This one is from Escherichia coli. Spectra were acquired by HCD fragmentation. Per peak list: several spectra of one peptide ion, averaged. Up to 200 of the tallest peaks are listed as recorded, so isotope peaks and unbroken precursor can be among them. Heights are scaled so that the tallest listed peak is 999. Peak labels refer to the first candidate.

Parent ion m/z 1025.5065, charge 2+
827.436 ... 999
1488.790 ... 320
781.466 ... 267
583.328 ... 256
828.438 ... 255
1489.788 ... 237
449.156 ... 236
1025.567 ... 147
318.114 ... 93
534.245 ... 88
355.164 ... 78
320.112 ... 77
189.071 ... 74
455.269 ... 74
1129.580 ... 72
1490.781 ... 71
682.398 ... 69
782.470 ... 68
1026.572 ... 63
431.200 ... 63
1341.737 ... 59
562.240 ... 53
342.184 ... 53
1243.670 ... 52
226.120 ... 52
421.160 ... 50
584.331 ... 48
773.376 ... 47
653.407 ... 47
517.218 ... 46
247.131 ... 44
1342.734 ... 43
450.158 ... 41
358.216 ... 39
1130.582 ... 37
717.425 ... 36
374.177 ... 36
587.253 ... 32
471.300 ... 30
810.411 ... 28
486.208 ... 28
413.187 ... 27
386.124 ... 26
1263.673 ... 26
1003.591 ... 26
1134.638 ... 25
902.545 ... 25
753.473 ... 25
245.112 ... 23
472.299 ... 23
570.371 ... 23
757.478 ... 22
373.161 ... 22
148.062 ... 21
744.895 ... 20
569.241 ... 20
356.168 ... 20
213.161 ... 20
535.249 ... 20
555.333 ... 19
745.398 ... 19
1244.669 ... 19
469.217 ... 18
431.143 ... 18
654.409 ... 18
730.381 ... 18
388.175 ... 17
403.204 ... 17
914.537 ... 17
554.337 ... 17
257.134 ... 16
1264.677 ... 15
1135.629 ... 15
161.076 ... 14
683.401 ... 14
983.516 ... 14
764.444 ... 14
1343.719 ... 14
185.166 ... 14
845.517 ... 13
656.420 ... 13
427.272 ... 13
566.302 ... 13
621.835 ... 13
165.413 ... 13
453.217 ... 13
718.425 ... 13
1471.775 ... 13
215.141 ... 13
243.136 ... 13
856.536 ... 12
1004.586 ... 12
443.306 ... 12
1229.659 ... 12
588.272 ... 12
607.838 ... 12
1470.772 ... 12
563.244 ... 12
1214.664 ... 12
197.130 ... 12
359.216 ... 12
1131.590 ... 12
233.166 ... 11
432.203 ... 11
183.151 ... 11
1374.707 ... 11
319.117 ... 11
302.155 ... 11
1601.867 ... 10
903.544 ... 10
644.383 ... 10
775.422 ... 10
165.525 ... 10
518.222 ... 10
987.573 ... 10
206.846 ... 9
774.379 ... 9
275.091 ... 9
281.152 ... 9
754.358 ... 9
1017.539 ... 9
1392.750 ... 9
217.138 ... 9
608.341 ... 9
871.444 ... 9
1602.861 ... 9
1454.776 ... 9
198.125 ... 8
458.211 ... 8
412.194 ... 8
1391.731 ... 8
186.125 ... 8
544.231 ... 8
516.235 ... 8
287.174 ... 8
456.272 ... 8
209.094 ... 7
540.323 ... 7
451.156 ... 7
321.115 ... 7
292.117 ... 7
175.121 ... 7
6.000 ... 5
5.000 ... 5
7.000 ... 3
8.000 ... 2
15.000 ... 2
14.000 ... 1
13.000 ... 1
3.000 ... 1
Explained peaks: 148.062 -> y1, 247.131 -> y2, 717.425 -> y6, 845.517 -> y7, 902.545 -> y8, 1003.591 -> y9, 1134.638 -> y10, 1263.673 -> y11, 1391.731 -> y12, 1488.790 -> y13, 744.895 -> y13^2+, 1601.867 -> y14, 189.071 -> b2, 320.112 -> b3, 449.156 -> b4, 562.240 -> b5, 1374.707 -> y12-NH3, 1470.772 -> y13-H2O, 1471.775 -> y13-NH3, 431.143 -> b4-H2O, 544.231 -> b5-H2O, 161.076 -> a2, 292.117 -> a3, 421.160 -> a4, 534.245 -> a5, 287.174 -> internal TGK, 318.114 -> internal GME, 355.164 -> internal PQE, 356.168 -> internal MEI-H2O, 358.216 -> internal PLF, 374.177 -> internal MEI, 431.200 -> internal GMEI, 471.300 -> internal PLFI, 486.208 -> internal PQEM, 570.371 -> internal PLFIV, 587.253 -> internal PQEMT, 319.117 -> internal GME iso1, 321.115 -> b3 iso1, 359.216 -> internal PLF iso1, 432.203 -> internal GMEI iso1, 450.158 -> b4 iso1, 451.156 -> b4 iso2, 535.249 -> a5 iso1, 563.244 -> b5 iso1, 718.425 -> y6 iso1, 745.398 -> y13^2+ iso1, 903.544 -> y8 iso1, 1004.586 -> y9 iso1, 1135.629 -> y10 iso1, 1264.677 -> y11 iso1, 1392.750 -> y12 iso1, 1489.788 -> y13 iso1, 1490.781 -> y13 iso2, 1602.861 -> y14 iso1
Peptide candidates: {"MGMEIPQEMTGKPLFIVE": "very strong"}
Mods: none | Calculated monoisotopic mass: 2048.9985 Da | Cleavages seen: 13 of 17 | Stretches of unproven order: M1-G2, P13-I16